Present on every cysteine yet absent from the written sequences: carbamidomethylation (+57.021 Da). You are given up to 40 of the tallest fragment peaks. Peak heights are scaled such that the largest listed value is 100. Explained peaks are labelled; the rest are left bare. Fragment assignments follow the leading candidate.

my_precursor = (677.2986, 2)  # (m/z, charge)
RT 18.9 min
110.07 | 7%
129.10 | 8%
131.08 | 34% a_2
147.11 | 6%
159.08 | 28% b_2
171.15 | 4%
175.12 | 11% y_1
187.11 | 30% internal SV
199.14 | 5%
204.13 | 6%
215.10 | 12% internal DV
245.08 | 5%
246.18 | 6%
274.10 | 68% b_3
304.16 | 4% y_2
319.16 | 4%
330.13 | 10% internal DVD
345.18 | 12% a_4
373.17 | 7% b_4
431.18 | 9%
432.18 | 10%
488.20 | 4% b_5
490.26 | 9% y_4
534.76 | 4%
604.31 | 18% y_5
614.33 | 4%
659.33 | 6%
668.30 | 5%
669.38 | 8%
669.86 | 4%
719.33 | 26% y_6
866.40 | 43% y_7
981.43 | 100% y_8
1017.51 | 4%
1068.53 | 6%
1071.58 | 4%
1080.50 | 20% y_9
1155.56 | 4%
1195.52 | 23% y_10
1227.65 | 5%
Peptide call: SADVDFDNSVER (very strong)
Cleavages seen: 9 of 11

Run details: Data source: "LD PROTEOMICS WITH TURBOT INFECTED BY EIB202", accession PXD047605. Source species: Scophthalmus maximus. Sample conditions: material: liver lipid droplets; time: 48 hours post-injection; treatment: PBS injection (control). Enzymatic digestion was performed using trypsin. Precursors were fragmented using HCD; instrument: Q Exactive HF.